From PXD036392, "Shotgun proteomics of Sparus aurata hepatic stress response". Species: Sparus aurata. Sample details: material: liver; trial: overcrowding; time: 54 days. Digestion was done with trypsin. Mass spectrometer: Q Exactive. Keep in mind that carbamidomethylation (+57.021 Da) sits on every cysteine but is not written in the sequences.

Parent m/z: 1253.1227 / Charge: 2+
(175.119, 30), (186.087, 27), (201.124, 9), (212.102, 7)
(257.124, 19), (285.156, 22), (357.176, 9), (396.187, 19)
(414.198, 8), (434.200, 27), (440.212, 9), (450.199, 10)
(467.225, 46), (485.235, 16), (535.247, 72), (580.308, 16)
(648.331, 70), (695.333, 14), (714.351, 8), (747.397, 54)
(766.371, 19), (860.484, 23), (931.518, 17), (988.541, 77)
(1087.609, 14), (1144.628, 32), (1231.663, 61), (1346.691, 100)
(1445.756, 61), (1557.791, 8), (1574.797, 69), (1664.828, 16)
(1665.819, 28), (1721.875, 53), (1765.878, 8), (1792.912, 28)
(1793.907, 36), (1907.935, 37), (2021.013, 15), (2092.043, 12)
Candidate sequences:
1. EVGQALDAFEVDSGVGAIVITGSDR (confidence 99%)
Modifications: none
Formula: C107H173N29O40
Calculated mass: 2504.2395 Da
Precursor error: -3.4 ppm
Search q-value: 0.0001
Marked peaks: 175.119 [y1], 434.200 [y4], 535.247 [y5], 648.331 [y6], 747.397 [y7], 860.484 [y8], 931.518 [y9], 988.541 [y10], 1087.609 [y11], 1144.628 [y12], 1231.663 [y13], 1346.691 [y14], 1445.756 [y15], 1574.797 [y16], 1721.875 [y17], 1792.912 [y18], 1907.935 [y19], 2021.013 [y20], 2092.043 [y21], 414.198 [b4], 485.235 [b5], 396.187 [b4-H2O], 467.225 [b5-H2O], 580.308 [b6-H2O], 695.333 [b7-H2O], 766.371 [b8-H2O], 201.124 [a2], 186.087 [int(GQ)], 257.124 [int(GQA)], 285.156 [int(VGQ)], 1793.907 [y18 13C]